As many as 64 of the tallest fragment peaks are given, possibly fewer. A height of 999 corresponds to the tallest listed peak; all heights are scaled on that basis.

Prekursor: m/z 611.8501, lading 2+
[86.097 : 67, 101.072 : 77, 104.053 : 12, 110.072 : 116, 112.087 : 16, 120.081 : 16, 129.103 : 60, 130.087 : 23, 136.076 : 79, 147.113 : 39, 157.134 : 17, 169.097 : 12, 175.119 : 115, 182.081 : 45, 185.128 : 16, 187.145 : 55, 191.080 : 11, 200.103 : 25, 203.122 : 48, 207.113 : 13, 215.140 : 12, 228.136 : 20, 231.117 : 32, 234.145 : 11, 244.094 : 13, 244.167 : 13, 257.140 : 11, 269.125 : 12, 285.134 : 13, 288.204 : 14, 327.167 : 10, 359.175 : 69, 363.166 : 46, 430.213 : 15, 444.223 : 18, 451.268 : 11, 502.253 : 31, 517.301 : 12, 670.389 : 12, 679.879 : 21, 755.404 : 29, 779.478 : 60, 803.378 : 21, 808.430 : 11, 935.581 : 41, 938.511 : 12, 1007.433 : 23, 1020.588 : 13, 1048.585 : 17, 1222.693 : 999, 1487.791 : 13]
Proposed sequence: SAERPTLPPVR, probable, 90%
Chemical formula: C53H91N17O16
Monoisotopic mass: 1221.6830 Da
Precursor mass error: +2.2 ppm
Cleavages seen: 4 of 10
Source protein: Uncharacterized protein (SRIMR7_31620, A0ABY3ZAB8)
Protein positions: 2-12
Observed mass: 1221.686 Da
Order not fixed by the main ion series: S1-E3, P5-L7, P8-V10
Identified fragments: 1222.69 (prec), 175.12 (y1), 86.10 (L/I immonium), 779.48 (y7), 935.58 (y8), 755.40 (b7), 444.22 (b4), 1048.59 (b10), 112.09 (R-NH3 immonium), 1020.59 (a10), 451.27 (y4-NH3)

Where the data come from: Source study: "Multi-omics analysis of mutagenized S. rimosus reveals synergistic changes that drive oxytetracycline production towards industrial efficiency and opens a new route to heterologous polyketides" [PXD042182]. Taxonomy: Streptomyces rimosus subsp. rimosus. Sample details: material: cells. enzyme=trypsin. Recorded on Q Exactive HF. Multiply charged fragments may be listed at their singly charged m/z, since the data were charge-deconvoluted.